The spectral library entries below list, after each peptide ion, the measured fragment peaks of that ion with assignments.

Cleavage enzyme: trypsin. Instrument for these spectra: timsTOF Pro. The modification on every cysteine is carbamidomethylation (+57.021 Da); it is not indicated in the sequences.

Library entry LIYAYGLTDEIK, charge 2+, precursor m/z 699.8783
mz 227.174, height 6, ion b2
mz 235.110, height 12
mz 262.181, height 5
mz 274.117, height 7
mz 305.156, height 5
mz 311.163, height 6
mz 356.219, height 6
mz 358.118, height 7
mz 358.161, height 8, ion int(DEI)
mz 370.107, height 5
mz 390.238, height 23, ion b3
mz 398.166, height 13, ion int(YAY)
mz 405.217, height 7
mz 420.162, height 6
mz 425.166, height 6
mz 435.228, height 6
mz 443.175, height 9
mz 444.207, height 5
mz 461.232, height 7, ion y8-NH3^2
mz 461.275, height 6, ion b4
mz 469.742, height 7, ion y8^2
mz 504.264, height 10, ion y4
mz 511.668, height 5
mz 514.222, height 6
mz 517.241, height 15
mz 517.285, height 5
mz 520.236, height 6
mz 532.237, height 9
mz 550.246, height 5
mz 558.206, height 5
mz 588.294, height 5, ion y5-NH3
mz 600.296, height 7
mz 600.382, height 8
mz 601.314, height 5
mz 605.315, height 48, ion y5
mz 605.405, height 7
mz 625.342, height 7
mz 626.623, height 8
mz 630.272, height 5
mz 631.369, height 5
mz 669.317, height 7
mz 677.382, height 6
mz 679.304, height 6
mz 704.393, height 5
mz 718.394, height 19, ion y6
mz 723.332, height 7
mz 741.351, height 5
mz 750.486, height 6
mz 764.394, height 6
mz 775.416, height 100, ion y7
mz 794.433, height 6, ion b7
mz 839.389, height 6
mz 912.506, height 6
mz 929.524, height 7
mz 938.481, height 73, ion y8
mz 957.495, height 6
mz 990.519, height 5
mz 998.502, height 6
mz 1009.518, height 94, ion y9
mz 1120.564, height 6
mz 1168.590, height 6
mz 1172.575, height 90, ion y10
mz 1284.713, height 7
mz 1493.794, height 5
Est. probability: 99%

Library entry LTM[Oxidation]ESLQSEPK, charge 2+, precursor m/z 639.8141
mz 233.689, height 10
mz 274.117, height 9
mz 278.091, height 10
mz 281.314, height 10
mz 282.189, height 9
mz 291.143, height 17
mz 329.179, height 10, ion int(SLQ)
mz 339.209, height 10
mz 346.116, height 10
mz 355.195, height 22, ion y3-H2O
mz 358.176, height 11
mz 365.649, height 12
mz 378.136, height 20, ion int(TM[Oxidation]E)
mz 401.706, height 10
mz 408.190, height 16
mz 428.216, height 11
mz 457.233, height 10
mz 460.240, height 18, ion y4
mz 463.196, height 9
mz 464.224, height 12
mz 475.186, height 12
mz 477.198, height 11, ion int(M[Oxidation]ESL)
mz 479.193, height 11
mz 497.207, height 14
mz 523.259, height 15
mz 524.237, height 16, ion y9-NH3^2
mz 525.247, height 30
mz 531.283, height 13
mz 532.755, height 26, ion y9^2
mz 533.265, height 12
mz 539.751, height 13
mz 551.271, height 35, ion y10-CH4SO^2
mz 556.264, height 14
mz 558.781, height 17
mz 571.266, height 24, ion y5-NH3
mz 583.276, height 30, ion y10^2
mz 588.296, height 39, ion y5
mz 590.299, height 9
mz 596.305, height 10
mz 605.260, height 18
mz 607.284, height 10
mz 656.265, height 15
mz 663.339, height 12
mz 666.345, height 14
mz 673.324, height 15, ion b6-H2O
mz 701.376, height 35, ion y6
mz 706.311, height 9
mz 715.279, height 9
mz 770.404, height 11, ion y7-H2O
mz 771.375, height 63
mz 771.396, height 10, ion y7-NH3
mz 788.411, height 100, ion y7
mz 801.380, height 12, ion b7-H2O
mz 869.444, height 51
mz 917.452, height 78, ion y8
mz 940.474, height 21
mz 946.425, height 14
mz 1000.496, height 15, ion y9-CH4SO
mz 1053.566, height 21
mz 1064.496, height 27, ion y9
mz 1103.530, height 11
mz 1165.546, height 9, ion y10
mz 1176.527, height 11
mz 1260.607, height 45
Est. probability: 99%

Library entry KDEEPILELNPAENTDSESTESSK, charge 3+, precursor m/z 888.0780
mz 502.209, height 7, ion b4
mz 534.283, height 6, ion b9^2
mz 573.324, height 23
mz 600.235, height 5
mz 638.297, height 15, ion y6
mz 640.332, height 13
mz 661.347, height 5
mz 675.349, height 8, ion b12^2
mz 675.852, height 10, ion b12^2 isotope
mz 683.848, height 4
mz 687.362, height 12
mz 698.344, height 4
mz 702.352, height 7
mz 712.350, height 10, ion b6
mz 723.801, height 5
mz 754.363, height 9
mz 761.352, height 4
mz 761.851, height 6
mz 772.380, height 25
mz 798.338, height 10, ion y15^2
mz 800.446, height 12
mz 825.434, height 18, ion b7
mz 832.067, height 6
mz 848.428, height 5
mz 854.368, height 19, ion y8
mz 854.887, height 4
mz 911.399, height 4
mz 915.495, height 6
mz 954.477, height 25, ion b8
mz 969.400, height 19, ion y9
mz 976.442, height 5
mz 1028.535, height 5
mz 1067.560, height 12, ion b9
mz 1070.446, height 7, ion y10
mz 1142.550, height 8
mz 1164.597, height 4
mz 1181.599, height 29, ion b10
mz 1181.613, height 21
mz 1184.490, height 19, ion y11
mz 1272.612, height 4
mz 1313.523, height 6
mz 1313.528, height 9, ion y12
mz 1332.661, height 13, ion b12-NH3
mz 1463.600, height 28, ion y14-H2O
mz 1478.726, height 11, ion b13
mz 1481.618, height 100, ion y14
mz 1483.626, height 29
mz 1561.611, height 5
mz 1577.627, height 6
mz 1591.775, height 4
mz 1775.772, height 13
mz 1837.788, height 12, ion y17
mz 1873.827, height 8
mz 1890.851, height 52
mz 1962.887, height 11
mz 2024.931, height 5, ion b18
mz 2073.903, height 6
mz 2142.979, height 7
mz 2161.013, height 5, ion y20
mz 2499.087, height 6, ion b23-NH3
mz 2627.176, height 17
mz 2644.192, height 63
mz 2663.081, height 14
mz 2663.207, height 23
Est. probability: 99%